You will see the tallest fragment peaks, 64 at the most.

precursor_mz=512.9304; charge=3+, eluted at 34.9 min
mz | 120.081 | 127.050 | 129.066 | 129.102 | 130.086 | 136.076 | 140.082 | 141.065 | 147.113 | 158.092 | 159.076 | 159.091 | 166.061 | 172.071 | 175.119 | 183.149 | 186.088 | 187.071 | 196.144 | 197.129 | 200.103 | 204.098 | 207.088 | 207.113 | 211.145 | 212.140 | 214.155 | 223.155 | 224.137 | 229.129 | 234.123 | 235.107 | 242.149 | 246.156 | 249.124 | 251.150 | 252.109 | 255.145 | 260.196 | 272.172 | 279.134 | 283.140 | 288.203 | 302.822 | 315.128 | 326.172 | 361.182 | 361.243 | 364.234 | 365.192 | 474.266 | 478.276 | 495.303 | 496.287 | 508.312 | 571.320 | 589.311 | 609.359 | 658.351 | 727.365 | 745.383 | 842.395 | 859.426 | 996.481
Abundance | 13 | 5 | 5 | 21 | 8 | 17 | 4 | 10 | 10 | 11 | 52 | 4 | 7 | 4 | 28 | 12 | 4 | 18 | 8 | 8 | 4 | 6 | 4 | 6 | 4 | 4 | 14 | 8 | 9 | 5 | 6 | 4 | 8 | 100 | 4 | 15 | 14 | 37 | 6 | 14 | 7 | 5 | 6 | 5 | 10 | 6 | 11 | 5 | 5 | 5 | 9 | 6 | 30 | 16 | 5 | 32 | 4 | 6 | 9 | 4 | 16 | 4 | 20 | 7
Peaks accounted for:
ion	m/z
y1 +R	175.119
y2 +A	246.156
y3 +D	361.182
y4 +I	474.266
y5 +P	571.320
y6 +S	658.351
y7 +S	745.383
y8 +N	859.426
y9 +H	996.481
b2 +DA	187.071
b3 +Q	315.128
y1-NH3	158.092
y2-NH3	229.129
y8-NH3	842.395
a2	159.076
int(PI-CO)	183.149
int(AQ)	200.103
int(PI)	211.145
int(QI-CO)	214.155
int(IH-CO)	223.155
int(QI)	242.149
int(IH)	251.150
int(HN)	252.109
int(PID)	326.172
int(IIH)	364.234
int(IHN)	365.192
int(IIHN)	478.276
Rank 1: DAQIIHNSSPIDAR
Conf.: 99%
Modified residues: none; Elemental formula: C64H105N21O23; Monoisotopic mass: 1535.7692 Da; Explained intensity: 58%; Cleavages seen: 11 of 13; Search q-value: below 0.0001; Taxon: Proteus mirabilis; Observed mass: 1535.769 Da; Residues whose order the peaks leave open: D1-A2

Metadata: Species listed for the study: Candida albicans and Proteus mirabilis HI4320. Sample conditions: strain: HI4320; medium: KBM cell culture medium; treatment: none (unconditioned medium); time: 5 h. Proteolysis was carried out with trypsin. Mass spectrometer used: Q Exactive HF.